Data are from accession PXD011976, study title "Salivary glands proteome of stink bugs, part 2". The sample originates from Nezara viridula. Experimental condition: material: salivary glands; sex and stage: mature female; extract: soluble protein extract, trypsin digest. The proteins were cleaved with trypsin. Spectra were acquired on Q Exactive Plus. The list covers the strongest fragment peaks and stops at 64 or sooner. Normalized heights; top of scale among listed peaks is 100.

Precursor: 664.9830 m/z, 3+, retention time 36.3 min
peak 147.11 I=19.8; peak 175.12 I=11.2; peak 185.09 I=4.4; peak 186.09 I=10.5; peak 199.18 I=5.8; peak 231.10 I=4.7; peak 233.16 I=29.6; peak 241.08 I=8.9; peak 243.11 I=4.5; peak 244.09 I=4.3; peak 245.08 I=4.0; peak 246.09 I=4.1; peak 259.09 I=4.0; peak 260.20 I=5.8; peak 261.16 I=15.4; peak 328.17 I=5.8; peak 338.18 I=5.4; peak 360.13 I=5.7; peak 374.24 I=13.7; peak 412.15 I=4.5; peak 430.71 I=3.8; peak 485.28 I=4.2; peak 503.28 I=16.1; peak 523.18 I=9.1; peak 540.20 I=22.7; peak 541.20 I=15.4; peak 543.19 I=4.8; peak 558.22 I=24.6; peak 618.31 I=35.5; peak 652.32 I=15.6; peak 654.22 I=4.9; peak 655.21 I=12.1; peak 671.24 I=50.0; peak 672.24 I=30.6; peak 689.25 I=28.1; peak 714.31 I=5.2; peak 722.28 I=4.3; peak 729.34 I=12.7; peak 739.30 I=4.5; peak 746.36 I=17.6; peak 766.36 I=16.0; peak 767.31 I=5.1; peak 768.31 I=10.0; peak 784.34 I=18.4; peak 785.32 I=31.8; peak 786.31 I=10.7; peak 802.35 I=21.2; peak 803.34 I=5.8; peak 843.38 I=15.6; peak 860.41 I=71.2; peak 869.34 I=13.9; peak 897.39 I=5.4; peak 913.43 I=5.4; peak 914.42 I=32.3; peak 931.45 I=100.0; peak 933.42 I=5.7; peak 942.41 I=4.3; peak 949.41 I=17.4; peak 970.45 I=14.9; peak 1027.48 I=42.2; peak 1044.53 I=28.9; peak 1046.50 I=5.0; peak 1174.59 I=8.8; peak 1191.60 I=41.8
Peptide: EEANNMIFIANQDENIK, 0.99
PTMs: none
Formula: C84H133N23O31S
Mass error: +0.7 ppm
Explained intensity: 75%
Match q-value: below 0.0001
Residues the ladder does not order: A3-N5
Labelled peaks:
peak 147.11 I=19.8 "y1"; peak 175.12 I=11.2 "n/a"; peak 185.09 I=4.4 "n/a"; peak 186.09 I=10.5 "int. AN"; peak 199.18 I=5.8 "n/a"; peak 231.10 I=4.7 "a2"; peak 233.16 I=29.6 "int. IF-CO"; peak 241.08 I=8.9 "b2-H2O"; peak 243.11 I=4.5 "int. NQ"; peak 244.09 I=4.3 "int. QD"; peak 245.08 I=4.0 "int. DE"; peak 246.09 I=4.1 "int. NM"; peak 259.09 I=4.0 "b2"; peak 260.20 I=5.8 "y2"; peak 261.16 I=15.4 "int. IF"; peak 328.17 I=5.8 "n/a"; peak 338.18 I=5.4 "n/a"; peak 360.13 I=5.7 "int. NNM"; peak 374.24 I=13.7 "y3"; peak 412.15 I=4.5 "n/a"; peak 430.71 I=3.8 "y7(2+)"; peak 485.28 I=4.2 "y4-H2O"; peak 503.28 I=16.1 "y4"; peak 523.18 I=9.1 "n/a"; peak 540.20 I=22.7 "b5-H2O"; peak 541.20 I=15.4 "n/a"; peak 543.19 I=4.8 "n/a"; peak 558.22 I=24.6 "b5"; peak 618.31 I=35.5 "y5"; peak 652.32 I=15.6 "n/a"; peak 654.22 I=4.9 "n/a"; peak 655.21 I=12.1 "n/a"; peak 671.24 I=50.0 "b6-H2O"; peak 672.24 I=30.6 "b6-NH3"; peak 689.25 I=28.1 "b6"; peak 714.31 I=5.2 "n/a"; peak 722.28 I=4.3 "n/a"; peak 729.34 I=12.7 "y6-NH3"; peak 739.30 I=4.5 "n/a"; peak 746.36 I=17.6 "y6"; peak 766.36 I=16.0 "n/a"; peak 767.31 I=5.1 "n/a"; peak 768.31 I=10.0 "n/a"; peak 784.34 I=18.4 "b7-H2O"; peak 785.32 I=31.8 "b7-NH3"; peak 786.31 I=10.7 "n/a"; peak 802.35 I=21.2 "b7"; peak 803.34 I=5.8 "n/a"; peak 843.38 I=15.6 "y7-NH3"; peak 860.41 I=71.2 "y7"; peak 869.34 I=13.9 "n/a"; peak 897.39 I=5.4 "n/a"; peak 913.43 I=5.4 "y8-H2O"; peak 914.42 I=32.3 "y8-NH3"; peak 931.45 I=100.0 "y8"; peak 933.42 I=5.7 "n/a"; peak 942.41 I=4.3 "n/a"; peak 949.41 I=17.4 "b8"; peak 970.45 I=14.9 "n/a"; peak 1027.48 I=42.2 "n/a"; peak 1044.53 I=28.9 "y9"; peak 1046.50 I=5.0 "n/a"; peak 1174.59 I=8.8 "y10-NH3"; peak 1191.60 I=41.8 "y10"